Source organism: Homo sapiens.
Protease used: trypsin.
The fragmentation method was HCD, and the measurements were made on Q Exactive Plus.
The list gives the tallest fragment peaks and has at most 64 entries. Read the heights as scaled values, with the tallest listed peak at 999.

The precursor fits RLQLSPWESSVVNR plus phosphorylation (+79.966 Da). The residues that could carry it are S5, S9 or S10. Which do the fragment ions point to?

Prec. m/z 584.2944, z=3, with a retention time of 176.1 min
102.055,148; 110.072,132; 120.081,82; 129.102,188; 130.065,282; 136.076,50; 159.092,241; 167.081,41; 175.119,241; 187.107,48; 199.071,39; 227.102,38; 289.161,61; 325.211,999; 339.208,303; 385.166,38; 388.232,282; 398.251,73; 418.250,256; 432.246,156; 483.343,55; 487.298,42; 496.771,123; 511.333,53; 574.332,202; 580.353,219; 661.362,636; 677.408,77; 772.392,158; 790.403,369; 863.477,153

A fit to y6 at 661.362 and y7 at 790.403 is obtained with S5 and not with S9. The fragment evidence, y5 at 574.332, y6 at 661.362 and y7 at 790.403, agrees with S5 but not with S10. The modification is placed on S5, which gives RLQLS[+79.9663]PWESSVVNR.

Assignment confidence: near certain, 99%
Fragment ions:
* 102.055 = imm(E)
* 159.092 = imm(W)
* 175.119 = y1
* 187.107 = SV internal
* 289.161 = y2
* 339.208 = b6-H3PO4++
* 388.232 = y3
* 398.251 = b3
* 432.246 = b7-H3PO4++
* 483.343 = a4
* 487.298 = y4
* 496.771 = b8-H3PO4++
* 511.333 = b4
* 574.332 = y5
* 580.353 = b5-H3PO4
* 661.362 = y6
* 677.408 = b6-H3PO4
* 772.392 = y7-H2O
* 790.403 = y7